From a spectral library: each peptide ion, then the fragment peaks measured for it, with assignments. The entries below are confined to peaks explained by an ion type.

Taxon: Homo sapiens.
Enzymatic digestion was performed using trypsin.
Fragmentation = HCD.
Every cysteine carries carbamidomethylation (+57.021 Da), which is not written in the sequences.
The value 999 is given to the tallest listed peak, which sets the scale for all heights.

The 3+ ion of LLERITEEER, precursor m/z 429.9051
158.094	21	y1-NH3
175.120	128	y1
199.182	291	a2
215.141	21	internal-IT
227.177	57	b2
286.153	27	y2-H2O
304.164	231	y2
399.238	25	internal-LER
433.207	67	y3
466.747	144	y7^2+
512.324	27	b4
522.263	125	y8-H2O^2+
531.269	964	y8^2+
562.251	53	y4
578.807	46	y9-H2O^2+
587.812	999	y9^2+
663.300	82	y5
758.373	75	y6-H2O
776.383	58	y6
How sure: 0.99